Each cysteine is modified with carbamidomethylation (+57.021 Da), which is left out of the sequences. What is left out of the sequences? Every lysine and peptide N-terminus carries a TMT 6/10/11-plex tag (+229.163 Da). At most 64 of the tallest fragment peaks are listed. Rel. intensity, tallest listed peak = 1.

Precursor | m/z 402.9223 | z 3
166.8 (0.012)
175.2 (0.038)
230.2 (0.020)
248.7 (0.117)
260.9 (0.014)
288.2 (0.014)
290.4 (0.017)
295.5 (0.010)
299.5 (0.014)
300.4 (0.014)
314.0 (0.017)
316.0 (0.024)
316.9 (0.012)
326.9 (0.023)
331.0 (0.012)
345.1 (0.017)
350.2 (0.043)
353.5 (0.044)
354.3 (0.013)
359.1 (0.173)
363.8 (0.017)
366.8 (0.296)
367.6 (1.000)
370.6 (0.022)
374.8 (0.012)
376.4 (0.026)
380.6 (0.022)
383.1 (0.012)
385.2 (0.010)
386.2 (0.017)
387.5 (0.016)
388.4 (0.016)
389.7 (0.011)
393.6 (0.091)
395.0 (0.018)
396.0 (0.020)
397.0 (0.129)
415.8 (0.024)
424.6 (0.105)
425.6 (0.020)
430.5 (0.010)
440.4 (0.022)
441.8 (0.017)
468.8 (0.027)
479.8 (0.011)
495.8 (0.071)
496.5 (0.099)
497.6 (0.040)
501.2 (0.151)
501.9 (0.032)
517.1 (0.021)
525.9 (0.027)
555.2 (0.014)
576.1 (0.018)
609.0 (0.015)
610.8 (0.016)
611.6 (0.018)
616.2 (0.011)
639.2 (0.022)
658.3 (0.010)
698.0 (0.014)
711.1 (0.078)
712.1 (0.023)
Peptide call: GTLPLHALR
Match confidence: confident
Mods: only the fixed ones | Calculated monoisotopic mass: 1205.7447 Da | Mass error: +0.3 ppm | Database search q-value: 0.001 | Stretches of unproven order: G1-L3, P4-L5, A7-R9
Assigned peaks: 248.7: y4++ | 353.5: y6++ | 359.1: y3+ | 397.0: parent-H2O+++ | 424.6: b6++ | 501.2: b3+ | 711.1: b5+ | 712.1: b5+ 13C

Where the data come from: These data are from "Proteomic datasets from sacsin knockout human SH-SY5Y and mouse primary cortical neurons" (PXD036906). The sample originates from Mus musculus. Protein cleavage by trypsin. MS/MS fragmentation: CID. Fragment tolerance: 0.5 m/z.